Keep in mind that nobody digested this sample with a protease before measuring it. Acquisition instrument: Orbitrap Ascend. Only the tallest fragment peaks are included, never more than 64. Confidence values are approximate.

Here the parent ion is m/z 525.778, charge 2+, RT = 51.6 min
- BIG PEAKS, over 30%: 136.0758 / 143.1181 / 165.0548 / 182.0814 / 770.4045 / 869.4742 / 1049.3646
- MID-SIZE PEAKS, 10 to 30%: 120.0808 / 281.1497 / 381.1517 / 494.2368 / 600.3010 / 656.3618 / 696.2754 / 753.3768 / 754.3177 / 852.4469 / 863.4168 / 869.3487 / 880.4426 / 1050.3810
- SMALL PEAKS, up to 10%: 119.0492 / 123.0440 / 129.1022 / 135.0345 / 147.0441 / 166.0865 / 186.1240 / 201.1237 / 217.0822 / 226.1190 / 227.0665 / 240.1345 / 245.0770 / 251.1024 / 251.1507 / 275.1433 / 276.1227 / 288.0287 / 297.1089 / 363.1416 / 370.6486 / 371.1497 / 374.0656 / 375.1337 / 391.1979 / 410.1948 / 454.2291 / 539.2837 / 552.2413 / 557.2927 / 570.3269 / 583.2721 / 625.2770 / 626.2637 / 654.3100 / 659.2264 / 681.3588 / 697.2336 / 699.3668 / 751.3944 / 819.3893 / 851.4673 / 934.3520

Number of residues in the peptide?
Number of residues: 9.

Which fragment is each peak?
182.0814: y1 +Y, 281.1497: y2 +V, 751.3944: y6, 880.4426: y7 +E, 557.2927: b5, 656.3618: b6 +V, 770.4045: b7 +N, 869.4742: b8 +V, 863.4168: y7-NH3, 539.2837: b5-H2O, 753.3768: b7-NH3, 851.4673: b8-H2O, 852.4469: b8-NH3, 143.1181: a2, 136.0758: immonium Y

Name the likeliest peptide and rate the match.
  GIEKEVNVY | firm, 99%
Apparently also in the isolation window: NEHLMEDY/2 at m/z 525.71, with 297.1089: y2, 381.1517: b3, 494.2368: b4, 625.2770: b5, 754.3177: b6, 869.3487: b7